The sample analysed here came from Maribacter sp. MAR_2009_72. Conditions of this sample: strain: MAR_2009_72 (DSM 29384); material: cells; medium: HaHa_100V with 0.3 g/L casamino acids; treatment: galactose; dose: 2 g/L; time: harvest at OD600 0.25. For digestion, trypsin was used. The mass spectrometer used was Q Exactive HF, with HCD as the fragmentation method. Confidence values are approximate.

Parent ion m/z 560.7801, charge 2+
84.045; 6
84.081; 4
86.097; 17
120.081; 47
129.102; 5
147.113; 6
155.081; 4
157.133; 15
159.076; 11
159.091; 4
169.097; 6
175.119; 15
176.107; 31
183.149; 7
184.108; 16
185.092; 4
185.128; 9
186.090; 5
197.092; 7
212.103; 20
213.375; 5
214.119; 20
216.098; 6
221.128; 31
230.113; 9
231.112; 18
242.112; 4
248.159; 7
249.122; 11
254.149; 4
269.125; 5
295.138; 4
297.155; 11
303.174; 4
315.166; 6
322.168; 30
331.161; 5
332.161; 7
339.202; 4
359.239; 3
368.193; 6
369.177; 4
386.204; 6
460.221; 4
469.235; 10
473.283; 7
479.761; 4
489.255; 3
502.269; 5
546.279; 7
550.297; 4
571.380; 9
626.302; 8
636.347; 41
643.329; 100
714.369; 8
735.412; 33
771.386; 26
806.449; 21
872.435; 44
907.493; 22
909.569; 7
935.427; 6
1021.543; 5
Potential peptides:
- FTTGAPGWQR	firm, 99%
Modifications: none | Calculated monoisotopic mass: 1119.5461 Da | Error: -0.4 ppm | Bonds covered: 8 of 9 | Precursor neutral mass: 1119.546 Da
Peak identities: {"175.119": "y1", "303.174": "y2", "489.255": "y3", "546.279": "y4", "643.329": "y5", "322.168": "y5^2+", "714.369": "y6", "771.386": "y7", "872.435": "y8", "249.122": "b2", "626.302": "y5-NH3", "231.112": "b2-H2O", "332.161": "b3-H2O", "460.221": "b5-H2O", "221.128": "a2", "155.081": "internal PG", "159.076": "internal TG", "169.097": "internal AP", "212.103": "internal TGA-H2O", "230.113": "internal TGA", "331.161": "internal TTGA", "84.045": "Imm-Q-NH3", "120.081": "Imm-F", "159.091": "Imm-W"}
Probably mixed in: VNTAVYNALR (2+), giving b2 214.119, b3 315.166, y3 359.239, b4 386.204, y4 473.283, y5 636.347, y6 735.412, y7 806.449, y8 907.493, y9 1021.543